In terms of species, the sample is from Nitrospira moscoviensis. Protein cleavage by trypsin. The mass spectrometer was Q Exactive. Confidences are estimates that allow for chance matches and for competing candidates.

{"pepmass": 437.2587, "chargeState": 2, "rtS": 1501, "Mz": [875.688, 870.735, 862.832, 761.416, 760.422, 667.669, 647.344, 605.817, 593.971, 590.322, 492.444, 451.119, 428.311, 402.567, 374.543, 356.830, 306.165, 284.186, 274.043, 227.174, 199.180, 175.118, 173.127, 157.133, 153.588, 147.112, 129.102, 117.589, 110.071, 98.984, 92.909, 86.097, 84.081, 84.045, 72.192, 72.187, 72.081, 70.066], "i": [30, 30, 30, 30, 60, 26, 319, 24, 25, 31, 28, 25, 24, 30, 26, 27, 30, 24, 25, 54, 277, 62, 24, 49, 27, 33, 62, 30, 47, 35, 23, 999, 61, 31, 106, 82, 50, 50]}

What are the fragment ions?
175.118: y1 +R | 590.322: y5 | 647.344: y6 +G | 760.422: y7 +L | 227.174: b2 +IL | 199.180: a2 | 86.097: L/I immonium

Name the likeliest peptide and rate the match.
ILGSTNIR
Assignment confidence: probable

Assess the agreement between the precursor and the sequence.
Since the calculated m/z is 437.2613, the error works out to -5.9 ppm.

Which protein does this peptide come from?
ABC-type transport auxiliary lipoprotein component domain-containing protein (NITMOv2_0079, A0A0K2G6C7), residues 103 to 110.

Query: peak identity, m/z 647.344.
m/z 647.344 is due to y6, that is, the last 6 residues (GSTNIR), charge 1+.

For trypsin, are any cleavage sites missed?
None present.